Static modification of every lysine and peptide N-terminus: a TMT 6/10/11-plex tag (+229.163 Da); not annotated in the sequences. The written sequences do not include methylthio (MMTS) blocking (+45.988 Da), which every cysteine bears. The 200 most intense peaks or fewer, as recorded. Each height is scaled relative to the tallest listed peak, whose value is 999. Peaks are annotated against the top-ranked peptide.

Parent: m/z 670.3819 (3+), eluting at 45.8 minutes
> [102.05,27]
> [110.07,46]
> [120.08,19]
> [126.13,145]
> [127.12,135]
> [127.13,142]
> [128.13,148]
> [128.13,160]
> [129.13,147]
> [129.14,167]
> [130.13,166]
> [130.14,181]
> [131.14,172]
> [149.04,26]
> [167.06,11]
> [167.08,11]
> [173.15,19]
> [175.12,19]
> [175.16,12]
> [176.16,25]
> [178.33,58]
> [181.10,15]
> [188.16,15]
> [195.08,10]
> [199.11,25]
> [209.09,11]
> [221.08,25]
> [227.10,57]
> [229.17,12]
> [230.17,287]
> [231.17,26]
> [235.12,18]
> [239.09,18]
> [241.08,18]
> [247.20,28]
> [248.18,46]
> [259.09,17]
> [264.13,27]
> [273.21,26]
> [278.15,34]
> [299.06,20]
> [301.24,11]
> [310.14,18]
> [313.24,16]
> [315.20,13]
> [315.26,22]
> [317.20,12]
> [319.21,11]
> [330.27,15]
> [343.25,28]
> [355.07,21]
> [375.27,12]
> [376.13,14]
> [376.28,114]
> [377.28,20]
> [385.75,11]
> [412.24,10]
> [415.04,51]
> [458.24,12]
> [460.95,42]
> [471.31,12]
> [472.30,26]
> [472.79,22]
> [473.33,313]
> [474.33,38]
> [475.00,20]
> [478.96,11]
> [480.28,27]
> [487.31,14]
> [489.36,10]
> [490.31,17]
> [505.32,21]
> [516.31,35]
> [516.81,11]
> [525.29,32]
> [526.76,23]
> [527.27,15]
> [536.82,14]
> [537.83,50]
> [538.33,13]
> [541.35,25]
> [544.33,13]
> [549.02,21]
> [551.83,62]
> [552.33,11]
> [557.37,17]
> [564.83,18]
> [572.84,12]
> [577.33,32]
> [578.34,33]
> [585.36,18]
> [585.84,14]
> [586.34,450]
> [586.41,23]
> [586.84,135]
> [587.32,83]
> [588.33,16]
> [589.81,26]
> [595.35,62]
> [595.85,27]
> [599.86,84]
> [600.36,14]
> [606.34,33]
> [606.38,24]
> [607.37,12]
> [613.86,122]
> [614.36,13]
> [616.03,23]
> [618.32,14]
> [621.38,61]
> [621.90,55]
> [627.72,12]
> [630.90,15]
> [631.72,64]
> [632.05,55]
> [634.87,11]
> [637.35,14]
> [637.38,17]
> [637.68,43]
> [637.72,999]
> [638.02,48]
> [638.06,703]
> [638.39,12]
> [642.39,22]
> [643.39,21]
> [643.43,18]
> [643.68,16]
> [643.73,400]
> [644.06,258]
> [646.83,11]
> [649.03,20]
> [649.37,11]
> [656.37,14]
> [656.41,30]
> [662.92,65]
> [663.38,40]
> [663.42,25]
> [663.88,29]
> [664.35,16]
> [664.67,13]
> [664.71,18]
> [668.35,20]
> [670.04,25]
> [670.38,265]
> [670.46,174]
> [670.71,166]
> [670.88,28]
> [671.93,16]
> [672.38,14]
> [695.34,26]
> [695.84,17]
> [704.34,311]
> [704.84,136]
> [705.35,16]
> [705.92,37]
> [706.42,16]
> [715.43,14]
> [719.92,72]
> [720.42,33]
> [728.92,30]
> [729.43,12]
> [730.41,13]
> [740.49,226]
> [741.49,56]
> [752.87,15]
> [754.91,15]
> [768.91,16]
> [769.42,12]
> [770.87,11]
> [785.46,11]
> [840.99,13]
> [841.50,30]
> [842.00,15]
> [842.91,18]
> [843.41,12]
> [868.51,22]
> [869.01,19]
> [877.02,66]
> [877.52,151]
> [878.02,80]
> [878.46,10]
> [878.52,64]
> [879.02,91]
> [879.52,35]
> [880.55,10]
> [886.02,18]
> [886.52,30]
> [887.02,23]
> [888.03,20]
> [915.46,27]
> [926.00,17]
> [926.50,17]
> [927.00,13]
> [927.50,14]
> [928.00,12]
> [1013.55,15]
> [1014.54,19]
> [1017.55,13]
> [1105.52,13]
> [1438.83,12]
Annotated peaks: y1 +K = 376.28, y2 +P = 473.33, y3 +L = 586.41, y4 +G = 643.43, y5 +P = 740.49, y10^2 = 769.42, b1 +L = 343.25, b2 +E = 472.30, b3 +D = 587.32, b5^2 +KS = 516.31, b6^2 +A = 551.83, b10^2 = 768.91, y7-98 = 880.55, y9-98^2 = 662.92, b7-98^2 = 586.34, b8-98^2 = 634.87, b9-98^2 = 663.38, b10-98 = 1438.83, b10-98^2 = 719.92, a1 = 315.26, precursor-98^3 = 637.72, precursor-17^3 = 664.71, precursor^3 = 670.38, Imm-E = 102.05, cleaved tag = 230.17, reporter ion = 126.13, reporter ion = 127.12, reporter ion = 127.13, reporter ion = 128.13, reporter ion = 128.13, reporter ion = 129.13, reporter ion = 129.14, reporter ion = 130.13, reporter ion = 130.14, reporter ion = 131.14, cleaved tag+i = 231.17, y1+i = 377.28, y2+i = 474.33, b5^2+i = 516.81, b6^2+i = 552.33, b7-98^2+i = 586.84, b3+i = 588.33, precursor-98^3+i = 638.06, precursor-98^3+2i = 638.39, y9-98^2+i = 663.42, b9-98^2+i = 663.88, precursor^3+i = 670.71, b10-98^2+i = 720.42, y5+i = 741.49
What it could be: {"LEDKSAS(+79.97)PGLPK": "confident"}
Precursor mass error: +1.2 ppm; Explained intensity: 55%; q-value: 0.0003; Stretches of unproven order: K4-S5

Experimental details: Material from Mus musculus was analysed. Experimental condition: strain: C57BL/6J; material: quadriceps muscle; extract: TiO2 phosphopeptide enrichment (acetyl-lysine flow-through); sex: male; mixed groups: young, aged, aged + Corylin, pooled reference. Cleaved with trypsin. Source instrument: Orbitrap Fusion Lumos.